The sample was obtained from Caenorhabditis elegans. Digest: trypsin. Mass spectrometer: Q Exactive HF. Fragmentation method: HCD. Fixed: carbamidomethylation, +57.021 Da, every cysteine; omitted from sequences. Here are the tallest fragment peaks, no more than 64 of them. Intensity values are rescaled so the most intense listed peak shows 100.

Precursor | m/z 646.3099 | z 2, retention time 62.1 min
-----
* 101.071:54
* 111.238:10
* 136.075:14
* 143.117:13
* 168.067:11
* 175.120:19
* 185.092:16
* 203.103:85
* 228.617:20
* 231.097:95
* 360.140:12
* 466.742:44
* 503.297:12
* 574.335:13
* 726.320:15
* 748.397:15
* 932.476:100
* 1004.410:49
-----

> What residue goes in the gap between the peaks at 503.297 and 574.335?
The residue mass of alanine (A) is 71.037, which matches the gap of 71.038.

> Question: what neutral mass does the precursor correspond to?
The m/z less the proton mass (1.00728), all multiplied by 2, is 1290.605 Da.

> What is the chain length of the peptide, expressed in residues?
Residue count: 13.

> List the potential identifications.
TEEPSSSAGLSAR
Probability: 0.99

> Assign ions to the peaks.
y1 175.120
y5 503.297
y6 574.335
y8 748.397
y10 932.476
y10^2+ 466.742
b2 231.097
b3 360.140
a2 203.103
int PS 185.092